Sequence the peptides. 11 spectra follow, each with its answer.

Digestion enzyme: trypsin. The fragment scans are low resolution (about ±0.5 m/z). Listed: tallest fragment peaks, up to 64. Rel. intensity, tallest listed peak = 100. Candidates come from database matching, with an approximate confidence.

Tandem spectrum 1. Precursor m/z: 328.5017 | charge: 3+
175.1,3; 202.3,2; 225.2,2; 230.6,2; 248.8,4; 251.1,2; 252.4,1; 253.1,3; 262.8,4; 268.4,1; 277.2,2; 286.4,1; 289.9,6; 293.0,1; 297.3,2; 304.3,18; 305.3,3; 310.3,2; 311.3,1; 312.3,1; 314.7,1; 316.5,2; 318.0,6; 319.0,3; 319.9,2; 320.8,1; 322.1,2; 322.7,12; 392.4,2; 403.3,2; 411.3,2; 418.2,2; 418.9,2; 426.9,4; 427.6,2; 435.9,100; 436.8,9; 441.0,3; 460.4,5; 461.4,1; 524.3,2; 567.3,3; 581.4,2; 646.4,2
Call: ISHGEGVER (confidence 99%)
Mods: none | Backbone bonds with an ion: 5 of 8 | Measured neutral mass: 982.483 Da | Residues whose order the peaks leave open: H3-E5, G6-V7
Fragment ions:
ion	m/z
y1	175.1
y2	304.3
y4	460.4
y7^2	392.4
y8^2	435.9
b5^2	262.8
y8-H2O^2	426.9
precursor-H2O^3	322.7
y4 iso1	461.4

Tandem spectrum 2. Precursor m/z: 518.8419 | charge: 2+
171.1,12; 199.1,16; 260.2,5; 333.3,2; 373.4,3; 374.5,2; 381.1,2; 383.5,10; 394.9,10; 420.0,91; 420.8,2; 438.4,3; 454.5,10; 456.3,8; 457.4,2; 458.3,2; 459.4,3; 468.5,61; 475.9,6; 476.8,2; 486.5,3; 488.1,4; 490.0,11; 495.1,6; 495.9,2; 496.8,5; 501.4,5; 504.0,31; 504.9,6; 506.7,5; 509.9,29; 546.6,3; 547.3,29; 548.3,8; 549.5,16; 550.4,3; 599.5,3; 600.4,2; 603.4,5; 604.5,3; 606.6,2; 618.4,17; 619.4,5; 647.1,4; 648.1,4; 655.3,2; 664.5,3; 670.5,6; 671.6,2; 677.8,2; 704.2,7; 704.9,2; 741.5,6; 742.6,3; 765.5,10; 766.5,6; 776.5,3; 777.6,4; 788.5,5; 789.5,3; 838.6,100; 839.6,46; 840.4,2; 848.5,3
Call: TPPAALLILK (confidence 99%)
Mods: none | Backbone bonds with an ion: 8 of 9 | Measured neutral mass: 1035.669 Da | Residues whose order the peaks leave open: L9-K10
Fragment ions:
ion	m/z
y2	260.2
y3	373.4
y4	486.5
y5	599.5
y6	670.5
y7	741.5
y8	838.6
y8^2	420.0
y9^2	468.5
b2	199.1
b7	664.5
b8	777.6
a2	171.1
precursor-H2O^2	509.9
y6 iso1	671.6
y7 iso1	742.6
y8 iso1	839.6

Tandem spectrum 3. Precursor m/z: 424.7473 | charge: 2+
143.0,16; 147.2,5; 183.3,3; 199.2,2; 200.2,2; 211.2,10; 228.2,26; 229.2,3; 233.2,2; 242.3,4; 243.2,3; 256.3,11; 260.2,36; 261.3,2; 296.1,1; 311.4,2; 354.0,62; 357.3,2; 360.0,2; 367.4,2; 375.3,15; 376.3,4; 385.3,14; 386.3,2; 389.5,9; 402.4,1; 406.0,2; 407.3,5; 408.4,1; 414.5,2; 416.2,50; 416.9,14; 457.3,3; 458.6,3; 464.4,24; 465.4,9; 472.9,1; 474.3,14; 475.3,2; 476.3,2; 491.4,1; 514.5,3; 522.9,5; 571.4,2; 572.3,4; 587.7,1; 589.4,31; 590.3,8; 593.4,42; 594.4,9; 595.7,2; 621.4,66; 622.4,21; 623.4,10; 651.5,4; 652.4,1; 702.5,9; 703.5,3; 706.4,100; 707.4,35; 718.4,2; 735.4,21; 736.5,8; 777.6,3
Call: QVFVDLK (confidence 95%)
Mods: none | Backbone bonds with an ion: 3 of 6 | Measured neutral mass: 847.480 Da | Residues whose order the peaks leave open: Q1-V2, F3-D5
Fragment ions:
ion	m/z
y1	147.2
y2	260.2
y5	621.4
y5^2	311.4
b2	228.2
b5	589.4
y2-H2O	242.3
b2-NH3	211.2
b5-H2O	571.4
b5-NH3	572.3
a2	200.2
y3 or b3	375.3
y4 or b4	474.3
b6 or y6-H2O	702.5
precursor-H2O^2	416.2
b5 iso1	590.3
y5 iso1	622.4

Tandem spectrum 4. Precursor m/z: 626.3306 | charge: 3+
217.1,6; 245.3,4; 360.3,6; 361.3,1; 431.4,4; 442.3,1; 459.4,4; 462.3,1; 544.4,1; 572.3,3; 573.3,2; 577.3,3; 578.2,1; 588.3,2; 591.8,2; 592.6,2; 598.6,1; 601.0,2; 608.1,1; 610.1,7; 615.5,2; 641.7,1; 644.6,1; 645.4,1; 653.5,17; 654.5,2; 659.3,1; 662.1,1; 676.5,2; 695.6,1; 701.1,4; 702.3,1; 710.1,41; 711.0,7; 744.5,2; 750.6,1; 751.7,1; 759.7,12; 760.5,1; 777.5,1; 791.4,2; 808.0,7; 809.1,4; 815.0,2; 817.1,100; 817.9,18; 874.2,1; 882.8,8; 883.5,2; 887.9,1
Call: LMDVISPTDKTVDALMK (confidence 99%)
Mods: none | Backbone bonds with an ion: 7 of 16 | Measured neutral mass: 1875.970 Da | Residues whose order the peaks leave open: P7-V12, D13-K17
Fragment ions:
ion	m/z
y5	577.3
y11^2	610.1
y12^2	653.5
y13^2	710.1
y14^2	759.7
y15^2	817.1
y16^2	882.8
b2	245.3
b3	360.3
b4	459.4
b5	572.3
y13-H2O^2	701.1
y15-H2O^2	808.0
a4	431.4
b3 iso1	361.3
y5 iso1	578.2

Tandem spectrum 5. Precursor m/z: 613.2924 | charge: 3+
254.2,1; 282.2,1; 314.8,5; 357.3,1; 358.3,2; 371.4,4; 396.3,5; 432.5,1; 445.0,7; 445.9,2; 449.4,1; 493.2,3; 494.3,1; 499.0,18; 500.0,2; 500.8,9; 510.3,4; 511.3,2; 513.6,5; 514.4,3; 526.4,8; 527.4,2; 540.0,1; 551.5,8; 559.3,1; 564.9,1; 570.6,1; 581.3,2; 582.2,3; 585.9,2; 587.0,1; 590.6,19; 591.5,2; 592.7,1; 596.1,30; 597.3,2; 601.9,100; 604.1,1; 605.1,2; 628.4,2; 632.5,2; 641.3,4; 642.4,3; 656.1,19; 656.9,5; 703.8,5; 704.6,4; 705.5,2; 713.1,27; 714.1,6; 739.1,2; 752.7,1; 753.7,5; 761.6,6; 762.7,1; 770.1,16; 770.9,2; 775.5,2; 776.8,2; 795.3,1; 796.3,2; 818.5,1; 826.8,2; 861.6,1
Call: EGLNNMQYFISTHGAR (confidence 99%)
Mods: none | Backbone bonds with an ion: 7 of 15 | Measured neutral mass: 1836.855 Da | Residues whose order the peaks leave open: E1-L3, F9-I10, S11-R16
Fragment ions:
ion	m/z
y6^2	314.8
y8^2	445.0
y9^2	526.4
y10^2	590.6
y11^2	656.1
y12^2	713.1
y13^2	770.1
b5-H2O	510.3
b6-H2O	641.3
b5-H2O iso1	511.3

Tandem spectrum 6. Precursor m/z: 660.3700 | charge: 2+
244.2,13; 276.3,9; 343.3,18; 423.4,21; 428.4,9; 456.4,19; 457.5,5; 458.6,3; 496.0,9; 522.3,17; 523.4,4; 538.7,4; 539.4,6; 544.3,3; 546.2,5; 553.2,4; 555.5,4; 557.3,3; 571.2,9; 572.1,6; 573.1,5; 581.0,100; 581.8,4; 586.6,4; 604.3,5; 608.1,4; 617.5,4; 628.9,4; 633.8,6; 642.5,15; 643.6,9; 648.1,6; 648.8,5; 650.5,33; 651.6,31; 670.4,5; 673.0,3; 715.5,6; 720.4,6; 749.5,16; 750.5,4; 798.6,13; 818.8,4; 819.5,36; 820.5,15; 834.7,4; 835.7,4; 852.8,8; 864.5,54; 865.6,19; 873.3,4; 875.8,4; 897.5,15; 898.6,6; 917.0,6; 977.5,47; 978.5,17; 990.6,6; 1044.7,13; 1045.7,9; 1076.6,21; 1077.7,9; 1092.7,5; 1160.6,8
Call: SGVVIDVQVFTR (confidence 99%)
Mods: none | Backbone bonds with an ion: 8 of 11 | Measured neutral mass: 1318.725 Da | Residues whose order the peaks leave open: S1-V3, T11-R12
Fragment ions:
ion	m/z
y2	276.3
y3	423.4
y4	522.3
y5	650.5
y6	749.5
y7	864.5
y8	977.5
y9	1076.6
b3	244.2
b4	343.3
b5	456.4
b6	571.2
b7	670.4
b8	798.6
b9	897.5
b10	1044.7
b6-H2O	553.2
a5	428.4
a7	642.5
b5 iso1	457.5
y4 iso1	523.4
y6 iso1	750.5
y7 iso1	865.6
b9 iso1	898.6
y8 iso1	978.5
b10 iso1	1045.7
y9 iso1	1077.7

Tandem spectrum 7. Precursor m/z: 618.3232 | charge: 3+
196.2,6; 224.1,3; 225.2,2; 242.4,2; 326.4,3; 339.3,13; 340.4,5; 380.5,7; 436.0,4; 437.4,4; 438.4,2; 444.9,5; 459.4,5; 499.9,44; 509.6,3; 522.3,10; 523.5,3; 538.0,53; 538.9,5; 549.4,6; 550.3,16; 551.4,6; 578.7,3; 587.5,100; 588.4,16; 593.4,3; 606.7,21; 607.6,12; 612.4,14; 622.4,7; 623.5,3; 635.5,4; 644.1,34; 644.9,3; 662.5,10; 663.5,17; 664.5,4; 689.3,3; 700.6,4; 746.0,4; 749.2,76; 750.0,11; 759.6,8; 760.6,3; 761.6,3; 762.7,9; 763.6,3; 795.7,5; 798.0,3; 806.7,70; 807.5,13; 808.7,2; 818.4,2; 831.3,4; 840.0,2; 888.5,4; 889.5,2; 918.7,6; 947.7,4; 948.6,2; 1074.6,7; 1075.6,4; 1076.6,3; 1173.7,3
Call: QLDPLIVGEEHYNVAR (confidence 99%)
Mods: none | Backbone bonds with an ion: 11 of 15 | Measured neutral mass: 1851.948 Da | Residues whose order the peaks leave open: Q1-L2, N13-R16
Fragment ions:
ion	m/z
y4	459.4
y5	622.4
y6	759.6
y7	888.5
y8^2	509.6
y9	1074.6
y9^2	538.0
y10	1173.7
y10^2	587.5
y11^2	644.1
y12^2	700.6
y13^2	749.2
y13^3	499.9
y14^2	806.7
b2	242.4
b2-H2O	224.1
b3-H2O	339.3
b4-NH3	437.4
b5-H2O	549.4
b5-NH3	550.3
b6-H2O	662.5
b6-NH3	663.5
b7-H2O	761.6
b7-NH3	762.7
precursor-H2O^3	612.4
b5-NH3 iso1	551.4
y5 iso1	623.5
b6-NH3 iso1	664.5
y6 iso1	760.6
b7-NH3 iso1	763.6
y7 iso1	889.5
y9 iso1	1075.6

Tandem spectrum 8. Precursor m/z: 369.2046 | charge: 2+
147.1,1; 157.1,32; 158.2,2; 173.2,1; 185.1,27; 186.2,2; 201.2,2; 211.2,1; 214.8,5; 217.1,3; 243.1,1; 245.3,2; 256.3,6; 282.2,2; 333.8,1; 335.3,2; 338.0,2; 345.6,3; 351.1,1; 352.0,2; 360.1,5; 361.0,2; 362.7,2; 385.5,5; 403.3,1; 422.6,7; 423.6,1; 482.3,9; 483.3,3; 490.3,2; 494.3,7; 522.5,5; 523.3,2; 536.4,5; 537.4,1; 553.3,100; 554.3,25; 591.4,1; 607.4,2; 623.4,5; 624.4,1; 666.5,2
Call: ALAFGMK (confidence 98%)
Mods: none | Backbone bonds with an ion: 3 of 6 | Measured neutral mass: 736.395 Da | Residues whose order the peaks leave open: A1-L2, G5-K7
Fragment ions:
ion	m/z
y3	335.3
y4	482.3
y5	553.3
b2	185.1
b3	256.3
a2	157.1
y4 iso1	483.3
y5 iso1	554.3

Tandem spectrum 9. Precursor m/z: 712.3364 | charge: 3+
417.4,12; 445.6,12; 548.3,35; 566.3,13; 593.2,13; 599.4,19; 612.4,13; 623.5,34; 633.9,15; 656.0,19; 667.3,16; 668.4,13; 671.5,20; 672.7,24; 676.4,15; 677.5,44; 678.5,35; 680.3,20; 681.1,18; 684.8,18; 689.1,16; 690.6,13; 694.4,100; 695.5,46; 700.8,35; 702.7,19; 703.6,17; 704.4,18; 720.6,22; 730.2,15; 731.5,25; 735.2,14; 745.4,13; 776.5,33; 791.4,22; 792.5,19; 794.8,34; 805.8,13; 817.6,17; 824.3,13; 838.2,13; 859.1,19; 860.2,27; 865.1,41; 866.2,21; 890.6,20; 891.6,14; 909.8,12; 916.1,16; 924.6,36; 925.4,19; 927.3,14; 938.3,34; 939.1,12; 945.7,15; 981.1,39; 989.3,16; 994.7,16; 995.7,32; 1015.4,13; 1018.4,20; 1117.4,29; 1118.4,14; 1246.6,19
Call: ADMVDDEELVELVEMEIR (confidence 90%)
Mods: none | Backbone bonds with an ion: 7 of 17 | Measured neutral mass: 2133.987 Da | Residues whose order the peaks leave open: A1-M3, V4-E11, M15-E16
Fragment ions:
ion	m/z
y4	548.3
y5	677.5
y6	776.5
y15^2	909.8
b11	1246.6
b11^2	623.5
b13^2	730.2
b14^2	794.8
b16^2	924.6
b17^2	981.1
b12-H2O^2 or y11-H2O^2	671.5
y11^2 or b12^2	680.3
y14^2 or b15^2	860.2
b9 or y8	1018.4
b10 or y9	1117.4

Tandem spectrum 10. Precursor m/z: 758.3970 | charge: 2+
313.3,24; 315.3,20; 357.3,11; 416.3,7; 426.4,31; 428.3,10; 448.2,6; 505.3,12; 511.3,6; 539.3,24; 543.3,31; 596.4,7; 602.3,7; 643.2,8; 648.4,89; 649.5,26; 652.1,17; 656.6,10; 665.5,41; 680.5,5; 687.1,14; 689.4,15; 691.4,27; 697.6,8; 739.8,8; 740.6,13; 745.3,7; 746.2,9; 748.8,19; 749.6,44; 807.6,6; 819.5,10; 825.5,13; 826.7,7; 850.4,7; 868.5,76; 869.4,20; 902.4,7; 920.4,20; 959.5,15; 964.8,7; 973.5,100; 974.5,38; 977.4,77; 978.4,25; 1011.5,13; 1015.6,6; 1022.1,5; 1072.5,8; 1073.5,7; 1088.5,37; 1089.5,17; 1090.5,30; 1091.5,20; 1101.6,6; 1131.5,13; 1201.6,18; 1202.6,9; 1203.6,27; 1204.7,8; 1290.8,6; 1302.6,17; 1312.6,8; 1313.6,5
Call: NVVIIGTQWGDEGK (confidence 99%)
Mods: none | Backbone bonds with an ion: 10 of 13 | Measured neutral mass: 1514.779 Da | Residues whose order the peaks leave open: N1-V2, D11-E12, G13-K14
Fragment ions:
ion	m/z
y4	448.2
y5	505.3
y6	691.4
y7	819.5
y8	920.4
y9	977.4
y10	1090.5
y11	1203.6
y11^2	602.3
y12	1302.6
y12^2	652.1
b4	426.4
b5	539.3
b6	596.4
b7	697.6
b8	825.5
b9	1011.5
b12	1312.6
y8-H2O	902.4
y10-H2O	1072.5
b7-NH3	680.5
b8-H2O	807.6
a5	511.3
precursor-H2O^2	749.6
b8 iso1	826.7
y9 iso1	978.4
y10 iso1	1091.5
y11 iso1	1204.7
b12 iso1	1313.6

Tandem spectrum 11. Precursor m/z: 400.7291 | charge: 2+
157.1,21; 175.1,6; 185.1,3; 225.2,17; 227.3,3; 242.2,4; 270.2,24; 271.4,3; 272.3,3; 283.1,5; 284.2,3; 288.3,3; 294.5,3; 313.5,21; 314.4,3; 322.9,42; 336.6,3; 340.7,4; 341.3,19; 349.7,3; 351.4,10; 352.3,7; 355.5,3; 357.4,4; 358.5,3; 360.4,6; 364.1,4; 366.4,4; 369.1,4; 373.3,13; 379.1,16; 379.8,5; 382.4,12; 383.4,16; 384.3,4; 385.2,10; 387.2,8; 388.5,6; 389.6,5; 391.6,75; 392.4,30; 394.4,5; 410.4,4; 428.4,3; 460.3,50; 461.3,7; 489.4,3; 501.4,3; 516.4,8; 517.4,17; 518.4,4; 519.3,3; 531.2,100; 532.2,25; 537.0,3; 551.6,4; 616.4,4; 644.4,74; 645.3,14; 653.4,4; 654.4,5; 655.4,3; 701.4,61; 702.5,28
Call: VGLASPEK (confidence 99%)
Mods: none | Backbone bonds with an ion: 6 of 7 | Measured neutral mass: 799.444 Da | Residues whose order the peaks leave open: P6-E7
Fragment ions:
ion	m/z
y3	373.3
y4	460.3
y5	531.2
y6	644.4
y6^2	322.9
y7	701.4
y7^2	351.4
b2	157.1
b3	270.2
b4	341.3
b5	428.4
b7	654.4
b5-H2O	410.4
a3	242.2
precursor-H2O^2	391.6
y4 iso1	461.3
y5 iso1	532.2
y6 iso1	645.3
y7 iso1	702.5